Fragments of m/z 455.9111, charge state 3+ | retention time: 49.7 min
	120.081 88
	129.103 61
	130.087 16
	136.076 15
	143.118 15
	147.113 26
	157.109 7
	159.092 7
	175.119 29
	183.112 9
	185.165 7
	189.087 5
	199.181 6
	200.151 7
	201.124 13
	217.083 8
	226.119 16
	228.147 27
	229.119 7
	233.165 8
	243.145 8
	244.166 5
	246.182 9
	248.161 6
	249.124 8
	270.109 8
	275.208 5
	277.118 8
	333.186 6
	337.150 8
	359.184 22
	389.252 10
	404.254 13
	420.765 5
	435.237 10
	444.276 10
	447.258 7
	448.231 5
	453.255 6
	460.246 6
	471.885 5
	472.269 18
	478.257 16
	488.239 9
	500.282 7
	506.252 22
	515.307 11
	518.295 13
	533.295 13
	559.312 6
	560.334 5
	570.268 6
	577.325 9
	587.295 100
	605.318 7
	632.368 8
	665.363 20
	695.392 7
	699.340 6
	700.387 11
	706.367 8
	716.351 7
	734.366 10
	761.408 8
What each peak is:
imm F 120.081
y1-H2O 129.103
y1-NH3 130.087
y1 147.113
imm W 159.092
y2 246.182
b2 359.184
y4 404.254
a3 478.257
b3-H2O 488.239
b3 506.252
y5 533.295
a4 577.325
b4 605.318
y6 632.368
a5 706.367
b5-H2O 716.351
b5 734.366
y7 761.408
Top hit: RW[+15.9949]FVEVEGTVK [likely]

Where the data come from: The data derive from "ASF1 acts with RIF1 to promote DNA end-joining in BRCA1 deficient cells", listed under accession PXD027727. The biological source of the sample is Homo sapiens. Recorded for this sample: strain: HEK293T; material: cells; genotype: SFB tag knock-in at endogenous RIF1 N-terminus; treatment: bait: SFB-RIF1; extract: soluble fraction, tandem affinity purification. Digestion protease: trypsin. Acquired on Q Exactive HF with HCD.